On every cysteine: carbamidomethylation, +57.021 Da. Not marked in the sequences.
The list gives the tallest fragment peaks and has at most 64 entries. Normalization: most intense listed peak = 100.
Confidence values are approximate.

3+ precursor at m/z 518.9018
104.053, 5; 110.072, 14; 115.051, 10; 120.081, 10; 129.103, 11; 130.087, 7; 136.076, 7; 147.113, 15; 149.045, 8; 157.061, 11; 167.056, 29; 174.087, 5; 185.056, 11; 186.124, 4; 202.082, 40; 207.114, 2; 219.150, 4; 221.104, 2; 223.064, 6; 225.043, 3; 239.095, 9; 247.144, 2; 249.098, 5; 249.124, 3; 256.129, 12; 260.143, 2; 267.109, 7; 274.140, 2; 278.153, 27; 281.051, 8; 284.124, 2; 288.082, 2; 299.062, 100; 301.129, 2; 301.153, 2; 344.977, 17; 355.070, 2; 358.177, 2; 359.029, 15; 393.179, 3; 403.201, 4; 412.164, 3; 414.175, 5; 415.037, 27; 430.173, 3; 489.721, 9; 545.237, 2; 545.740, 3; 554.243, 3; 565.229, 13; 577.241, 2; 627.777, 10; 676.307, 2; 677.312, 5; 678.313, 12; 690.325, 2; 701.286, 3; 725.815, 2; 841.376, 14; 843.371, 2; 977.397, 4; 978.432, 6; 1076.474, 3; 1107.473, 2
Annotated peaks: imm. M 104.053, imm. H 110.072, imm. F 120.081, y1-H2O+ 129.103, y1-NH3+ 130.087, imm. Y 136.076, y1+ 147.113, a2+ 174.087, b2-NH3+ 185.056, b2+ 202.082, internal VF-CO 219.150, internal VF 247.144, internal EH-H2O 249.098, y2-H2O+ 260.143, internal EH 267.109, y2+ 278.153, b3-NH3+ 284.124, internal GDD 288.082, internal HY 301.129, b3+ 301.153, y3+ 393.179, internal EHY-H2O 412.164, internal FEH 414.175, internal EHY 430.173, y8++ 489.721, y9-H2O++ 545.237, y9-H2O++ 13C 545.740, y9++ 554.243, y5+ 565.229, internal FEHY 577.241, y10++ 627.777, y11++ 677.312, y6+ 678.313, y12-NH3++ 725.815, y7+ 841.376, y8+ 978.432, y9+ 1107.473
ID: SNVFEHYLGDDMK
ID confidence: almost certain
Modified residues: none; Monoisotopic mass: 1553.6820 Da; Precursor mass error: +1.0 ppm; Explained intensity: 49%; Bond coverage: 10 of 12; Precursor neutral mass: 1553.684 Da; Order taken from the database: S1-N2, G9-D10

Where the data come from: Sample: Homo sapiens. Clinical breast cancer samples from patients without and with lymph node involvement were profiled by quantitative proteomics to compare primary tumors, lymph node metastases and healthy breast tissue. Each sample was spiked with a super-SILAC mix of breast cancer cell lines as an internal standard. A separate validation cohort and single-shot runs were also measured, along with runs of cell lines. The sample: strain: MCF7; material: cell line. Fragmentation technique: HCD.